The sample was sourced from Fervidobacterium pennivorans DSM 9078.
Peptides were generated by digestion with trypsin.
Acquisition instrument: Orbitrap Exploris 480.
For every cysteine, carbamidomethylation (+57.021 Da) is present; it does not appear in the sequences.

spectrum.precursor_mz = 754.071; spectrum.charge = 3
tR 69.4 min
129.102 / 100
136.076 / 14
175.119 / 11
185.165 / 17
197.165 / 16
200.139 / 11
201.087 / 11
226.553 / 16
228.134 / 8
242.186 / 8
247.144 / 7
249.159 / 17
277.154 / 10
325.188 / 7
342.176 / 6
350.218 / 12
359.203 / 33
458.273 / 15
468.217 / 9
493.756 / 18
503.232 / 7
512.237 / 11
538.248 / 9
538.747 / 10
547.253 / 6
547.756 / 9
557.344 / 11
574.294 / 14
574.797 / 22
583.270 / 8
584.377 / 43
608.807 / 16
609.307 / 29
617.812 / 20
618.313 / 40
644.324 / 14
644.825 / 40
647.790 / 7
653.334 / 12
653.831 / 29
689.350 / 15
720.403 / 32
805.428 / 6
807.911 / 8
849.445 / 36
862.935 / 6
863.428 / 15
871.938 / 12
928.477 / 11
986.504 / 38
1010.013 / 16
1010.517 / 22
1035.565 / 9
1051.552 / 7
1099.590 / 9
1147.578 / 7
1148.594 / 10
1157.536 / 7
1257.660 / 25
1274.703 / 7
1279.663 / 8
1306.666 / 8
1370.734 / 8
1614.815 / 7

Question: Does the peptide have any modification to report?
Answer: No reportable modification.

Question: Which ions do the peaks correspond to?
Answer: y1 (175.119), y3 (359.203), y4 (458.273), y5 (557.344), y6 (720.403), y7 (849.445), y8 (986.504), y8^2+ (493.756), y9 (1099.590), y11 (1257.660), y12 (1370.734), y14 (1614.815), y14^2+ (807.911), y15^2+ (871.938), y16^2+ (928.477), y17^2+ (1010.013), b2 (242.186), b11 (1274.703), y3-NH3 (342.176), y15-H2O^2+ (862.935), y15-NH3^2+ (863.428), imm(Y) (136.076), y17^2+ 13C (1010.517)

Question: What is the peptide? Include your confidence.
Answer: KIYIQDELGTIHEYVVPSR, confident, 99%

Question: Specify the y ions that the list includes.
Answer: y1, y3, y4, y5, y6, y7, y8, y9, y11, y12, y14, y15, y16 and y17.